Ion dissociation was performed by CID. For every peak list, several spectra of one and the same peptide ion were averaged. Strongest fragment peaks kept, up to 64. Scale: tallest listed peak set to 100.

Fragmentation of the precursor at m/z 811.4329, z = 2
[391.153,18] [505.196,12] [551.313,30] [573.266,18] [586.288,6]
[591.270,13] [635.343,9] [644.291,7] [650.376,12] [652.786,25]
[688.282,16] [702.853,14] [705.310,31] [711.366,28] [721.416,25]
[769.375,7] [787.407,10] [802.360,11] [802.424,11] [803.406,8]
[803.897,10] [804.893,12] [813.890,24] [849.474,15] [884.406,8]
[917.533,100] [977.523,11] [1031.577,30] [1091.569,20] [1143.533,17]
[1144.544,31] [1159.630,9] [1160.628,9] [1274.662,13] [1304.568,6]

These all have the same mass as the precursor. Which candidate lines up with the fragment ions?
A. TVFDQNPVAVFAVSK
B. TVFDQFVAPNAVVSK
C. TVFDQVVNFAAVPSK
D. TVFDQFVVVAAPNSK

TVFDQNPVAVFAVSK, choice A.

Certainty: high
Labelled peaks: 551.313 -> y(5); 650.376 -> y(6); 721.416 -> y(7); 917.533 -> y(9); 1031.577 -> y(10); 1159.630 -> y(11); 1274.662 -> y(12); 711.366 -> y(13)++; 591.270 -> b(5); 705.310 -> b(6); 802.360 -> b(7); 702.853 -> y(13)-NH3++; 688.282 -> b(6)-NH3; 884.406 -> b(8)-NH3; 802.424 -> precursor-H2O++; 391.153 -> internal FDQ; 505.196 -> internal FDQN; 1160.628 -> y(11) iso1